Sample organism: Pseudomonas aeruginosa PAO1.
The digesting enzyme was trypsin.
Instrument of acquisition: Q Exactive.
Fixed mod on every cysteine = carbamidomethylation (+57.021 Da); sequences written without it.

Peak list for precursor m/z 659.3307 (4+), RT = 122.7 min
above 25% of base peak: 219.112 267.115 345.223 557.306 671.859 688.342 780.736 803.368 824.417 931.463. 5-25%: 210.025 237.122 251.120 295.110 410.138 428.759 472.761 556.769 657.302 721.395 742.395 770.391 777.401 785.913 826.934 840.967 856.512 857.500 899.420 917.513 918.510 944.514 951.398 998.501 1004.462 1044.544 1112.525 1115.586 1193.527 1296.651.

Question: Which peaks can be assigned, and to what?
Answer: [(267.115, "a2"), (295.110, "b2"), (345.223, "y3"), (410.138, "b3"), (557.306, "y5"), (671.859, "y13++"), (688.342, "y6"), (721.395, "y14++"), (742.395, "y21+++"), (777.401, "y15-NH3++"), (780.736, "y22+++"), (785.913, "y15++"), (803.368, "y7"), (824.417, "y23+++"), (931.463, "y8"), (951.398, "b8"), (1044.544, "y9"), (1115.586, "y10"), (1193.527, "b10")]

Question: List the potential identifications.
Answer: YMDAQRGELEVGGLALKDMPDAVR
Conf.: very strong, 99%
Alternatives: none

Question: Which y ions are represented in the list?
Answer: y3, y5, y6, y7, y8, y9, y10, y13, y14, y15, y21, y22 and y23.

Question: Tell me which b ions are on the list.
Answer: b2, b3, b8 and b10.

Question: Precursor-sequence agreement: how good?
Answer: Calculated m/z 659.3308 implies an error of -0.2 ppm.

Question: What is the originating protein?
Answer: Probable ATP-binding component of ABC transporter (PA4223, Q9HWG6), residues 378 to 401.